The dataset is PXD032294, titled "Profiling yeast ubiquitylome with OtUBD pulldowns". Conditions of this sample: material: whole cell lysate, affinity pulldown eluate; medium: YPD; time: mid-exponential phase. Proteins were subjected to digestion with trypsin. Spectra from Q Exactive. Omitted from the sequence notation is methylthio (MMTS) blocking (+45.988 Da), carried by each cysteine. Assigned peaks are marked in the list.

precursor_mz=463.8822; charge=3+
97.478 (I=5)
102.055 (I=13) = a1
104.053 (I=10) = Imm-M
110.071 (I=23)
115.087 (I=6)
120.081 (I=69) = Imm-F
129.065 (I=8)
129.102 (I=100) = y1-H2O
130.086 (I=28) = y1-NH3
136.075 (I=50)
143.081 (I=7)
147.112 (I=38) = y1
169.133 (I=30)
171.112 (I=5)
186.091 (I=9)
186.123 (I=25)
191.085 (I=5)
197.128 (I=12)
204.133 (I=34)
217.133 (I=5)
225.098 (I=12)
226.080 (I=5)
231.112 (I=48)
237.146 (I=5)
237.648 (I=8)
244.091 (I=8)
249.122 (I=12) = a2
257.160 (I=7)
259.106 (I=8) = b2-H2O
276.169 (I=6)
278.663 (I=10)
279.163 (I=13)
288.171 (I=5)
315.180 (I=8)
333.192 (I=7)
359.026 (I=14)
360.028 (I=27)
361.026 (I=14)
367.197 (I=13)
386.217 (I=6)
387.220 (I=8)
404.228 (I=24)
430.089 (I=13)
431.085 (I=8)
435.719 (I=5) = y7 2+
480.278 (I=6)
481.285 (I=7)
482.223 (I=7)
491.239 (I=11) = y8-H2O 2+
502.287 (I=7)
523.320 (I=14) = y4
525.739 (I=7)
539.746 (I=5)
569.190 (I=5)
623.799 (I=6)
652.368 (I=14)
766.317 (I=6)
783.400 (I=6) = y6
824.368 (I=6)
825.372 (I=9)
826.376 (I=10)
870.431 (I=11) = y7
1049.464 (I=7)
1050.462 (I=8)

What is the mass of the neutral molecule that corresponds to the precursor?
First m/z − 1.00728, then × 3: 1388.625 Da.

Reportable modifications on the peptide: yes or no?
No modification to report.

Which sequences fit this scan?
EFNESMETFKK (very high)

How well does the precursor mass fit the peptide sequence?
The expected m/z is 463.8833, making the error -2.5 ppm.

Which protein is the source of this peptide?
Protein SEY1 (SEY1, Q99287), residues 421 to 431.

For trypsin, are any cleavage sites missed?
No cut occurred after K10, so the count is 1.